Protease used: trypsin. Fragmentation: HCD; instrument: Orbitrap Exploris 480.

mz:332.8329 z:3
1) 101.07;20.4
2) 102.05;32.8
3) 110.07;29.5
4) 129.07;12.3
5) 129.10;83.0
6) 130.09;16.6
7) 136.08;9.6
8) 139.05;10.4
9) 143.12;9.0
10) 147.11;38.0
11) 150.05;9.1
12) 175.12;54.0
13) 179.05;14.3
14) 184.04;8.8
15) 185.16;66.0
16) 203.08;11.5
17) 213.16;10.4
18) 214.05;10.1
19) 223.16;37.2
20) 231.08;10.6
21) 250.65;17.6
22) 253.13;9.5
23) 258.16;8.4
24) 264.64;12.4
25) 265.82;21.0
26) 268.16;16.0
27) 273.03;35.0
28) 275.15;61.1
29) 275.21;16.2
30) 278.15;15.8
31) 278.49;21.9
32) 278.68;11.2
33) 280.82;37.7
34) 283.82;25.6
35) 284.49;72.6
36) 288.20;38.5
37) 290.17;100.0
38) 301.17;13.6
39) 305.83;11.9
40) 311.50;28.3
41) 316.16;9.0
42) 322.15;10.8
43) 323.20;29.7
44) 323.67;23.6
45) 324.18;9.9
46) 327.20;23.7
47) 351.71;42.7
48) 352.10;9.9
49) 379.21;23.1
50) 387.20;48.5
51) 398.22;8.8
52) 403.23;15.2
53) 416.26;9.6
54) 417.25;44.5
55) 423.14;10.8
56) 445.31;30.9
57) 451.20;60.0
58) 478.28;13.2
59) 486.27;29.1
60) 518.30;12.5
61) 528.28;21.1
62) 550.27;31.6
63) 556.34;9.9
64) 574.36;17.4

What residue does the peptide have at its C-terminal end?
Lysine, symbol K.

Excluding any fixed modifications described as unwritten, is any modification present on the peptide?
Yes, modified as follows: oxidation on M1 and oxidation on M2.

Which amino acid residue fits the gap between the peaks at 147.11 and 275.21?
gap=128.10; residue=lysine (K); residue mass=128.09

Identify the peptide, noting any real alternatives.
M(ox)M(ox)GAEGLKK
Certainty: very strong

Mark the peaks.
m/z 129.10: y1-H2O
m/z 351.71: y7++
m/z 147.11: y1
m/z 223.16: y4++
m/z 102.05: E immonium
m/z 445.31: y4
m/z 323.20: y6++
m/z 311.50: p-CH4SO+++
m/z 283.82: y8+++
m/z 574.36: y5
m/z 130.09: y1-NH3
m/z 275.21: y2
m/z 278.68: y5-H2O++
m/z 423.14: b4
m/z 231.08: b2-CH4SO
m/z 352.10: b3
m/z 556.34: y5-H2O